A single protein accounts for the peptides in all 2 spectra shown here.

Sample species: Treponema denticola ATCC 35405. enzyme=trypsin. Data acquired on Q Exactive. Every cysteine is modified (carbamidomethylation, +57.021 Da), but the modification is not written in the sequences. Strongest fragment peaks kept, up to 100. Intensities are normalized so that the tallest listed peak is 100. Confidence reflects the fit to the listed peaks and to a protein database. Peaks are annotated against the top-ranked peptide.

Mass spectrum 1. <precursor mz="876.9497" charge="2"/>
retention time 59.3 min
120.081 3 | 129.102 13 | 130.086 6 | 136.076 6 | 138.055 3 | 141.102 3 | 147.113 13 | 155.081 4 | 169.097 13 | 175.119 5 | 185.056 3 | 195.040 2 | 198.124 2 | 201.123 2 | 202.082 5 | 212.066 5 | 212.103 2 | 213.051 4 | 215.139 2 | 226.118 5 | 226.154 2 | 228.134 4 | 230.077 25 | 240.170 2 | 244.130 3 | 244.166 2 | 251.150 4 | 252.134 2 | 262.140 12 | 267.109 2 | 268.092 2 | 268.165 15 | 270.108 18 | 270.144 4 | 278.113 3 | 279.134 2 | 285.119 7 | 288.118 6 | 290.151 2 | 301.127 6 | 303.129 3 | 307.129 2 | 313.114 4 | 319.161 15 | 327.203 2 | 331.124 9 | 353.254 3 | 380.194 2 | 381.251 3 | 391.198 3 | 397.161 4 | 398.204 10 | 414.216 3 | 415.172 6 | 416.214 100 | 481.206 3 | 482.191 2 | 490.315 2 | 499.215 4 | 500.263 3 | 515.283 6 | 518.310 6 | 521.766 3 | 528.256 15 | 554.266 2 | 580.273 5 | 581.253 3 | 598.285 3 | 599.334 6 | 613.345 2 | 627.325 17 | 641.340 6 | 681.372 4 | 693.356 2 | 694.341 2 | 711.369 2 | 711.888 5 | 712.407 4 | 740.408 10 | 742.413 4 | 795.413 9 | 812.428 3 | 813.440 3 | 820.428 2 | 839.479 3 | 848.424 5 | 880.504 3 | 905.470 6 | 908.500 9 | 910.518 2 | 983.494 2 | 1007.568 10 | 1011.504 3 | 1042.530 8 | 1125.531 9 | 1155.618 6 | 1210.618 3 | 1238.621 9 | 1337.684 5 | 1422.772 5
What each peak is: [(147.113, "y1 +K"), (262.140, "y2 +D"), (319.161, "y3 +G"), (416.214, "y4 +P"), (515.283, "y5 +V"), (742.413, "y7 +NI"), (905.470, "y8 +Y"), (1042.530, "y9 +H"), (521.766, "y9^2+"), (1155.618, "y10 +I"), (1422.772, "y13 +PAV"), (711.888, "y13^2+"), (230.077, "b2 +DN"), (331.124, "b3 +T"), (499.215, "b5 +PA"), (598.285, "b6 +V"), (711.369, "b7 +I"), (848.424, "b8 +H"), (1125.531, "b10 +YN"), (1238.621, "b11 +I"), (1337.684, "b12 +V"), (129.102, "y1-18"), (130.086, "y1-17"), (244.130, "y2-18"), (398.204, "y4-18"), (212.066, "b2-18"), (213.051, "b2-17"), (313.114, "b3-18"), (481.206, "b5-18"), (482.191, "b5-17"), (580.273, "b6-18"), (581.253, "b6-17"), (693.356, "b7-18"), (694.341, "b7-17"), (554.266, "b10-18^2+"), (202.082, "a2"), (303.129, "a3"), (820.428, "a8"), (1210.618, "a11"), (141.102, "int. PA-28"), (155.081, "int. PG"), (169.097, "int. PA"), (228.134, "int. NI"), (251.150, "int. IH"), (252.134, "int. TPA-18"), (268.165, "int. PAV"), (270.108, "int. PGD"), (270.144, "int. TPA"), (278.113, "int. YN"), (301.127, "int. HY"), (327.203, "int. NIV"), (381.251, "int. PAVI"), (391.198, "int. YNI"), (414.216, "int. IHY"), (415.172, "int. HYN"), (518.310, "int. PAVIH"), (528.256, "int. IHYN"), (681.372, "int. PAVIHY"), (136.076, "Imm-Y")]
Rank 1: DNTPAVIHYNIVPGDK
Assignment confidence: very high

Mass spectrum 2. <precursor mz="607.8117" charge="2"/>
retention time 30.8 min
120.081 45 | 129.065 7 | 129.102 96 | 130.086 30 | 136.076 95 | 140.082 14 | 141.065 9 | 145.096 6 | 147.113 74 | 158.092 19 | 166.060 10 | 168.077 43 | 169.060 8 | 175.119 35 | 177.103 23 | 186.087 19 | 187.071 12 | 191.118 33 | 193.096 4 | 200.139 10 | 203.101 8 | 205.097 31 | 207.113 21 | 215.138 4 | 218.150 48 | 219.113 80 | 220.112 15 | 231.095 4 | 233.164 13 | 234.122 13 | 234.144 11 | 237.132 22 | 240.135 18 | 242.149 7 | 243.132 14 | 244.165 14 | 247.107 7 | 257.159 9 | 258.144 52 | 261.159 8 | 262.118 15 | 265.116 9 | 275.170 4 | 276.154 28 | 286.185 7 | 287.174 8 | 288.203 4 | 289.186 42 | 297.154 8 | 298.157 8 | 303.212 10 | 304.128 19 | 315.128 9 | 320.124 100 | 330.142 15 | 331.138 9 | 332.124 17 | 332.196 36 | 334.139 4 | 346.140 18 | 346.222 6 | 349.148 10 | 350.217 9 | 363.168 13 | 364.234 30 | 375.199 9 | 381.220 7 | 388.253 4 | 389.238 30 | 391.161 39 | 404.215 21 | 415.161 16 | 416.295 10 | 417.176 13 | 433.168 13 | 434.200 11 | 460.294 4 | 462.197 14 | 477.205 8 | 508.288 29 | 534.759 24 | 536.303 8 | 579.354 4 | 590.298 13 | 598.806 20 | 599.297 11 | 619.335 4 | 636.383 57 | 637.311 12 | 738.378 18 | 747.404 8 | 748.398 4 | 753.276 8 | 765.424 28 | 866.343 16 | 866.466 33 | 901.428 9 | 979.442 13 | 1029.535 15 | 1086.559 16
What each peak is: [(147.113, "y1 +K"), (303.212, "y2 +R"), (416.295, "y3 +L"), (579.354, "y4 +Y"), (636.383, "y5 +G"), (765.424, "y6 +E"), (866.466, "y7 +T"), (1029.535, "y8 +Y"), (1086.559, "y9 +G"), (186.087, "b2 +QG"), (349.148, "b3 +Y"), (534.759, "b9^2+"), (129.102, "y1-18"), (130.086, "y1-17"), (286.185, "y2-17"), (747.404, "y6-18"), (748.398, "y6-17"), (168.077, "b2-18"), (169.060, "b2-17"), (331.138, "b3-18"), (332.124, "b3-17"), (433.168, "b4-17"), (158.092, "a2"), (598.806, "precursor-18^2+"), (599.297, "precursor-17^2+"), (136.076, "Imm-Y")]
Rank 1: QGYTEGYLRK
Assignment confidence: very high

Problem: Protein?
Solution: Hydro-lyase, tartrate/fumarate family, alpha subunit (TDE_1520, Q73MI8).

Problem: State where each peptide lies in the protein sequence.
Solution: QGYTEGYLRK (99-108), DNTPAVIHYNIVPGDK (123-138).

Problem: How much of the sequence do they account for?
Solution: The peptides include 26 of the 281 residues of the protein (9%).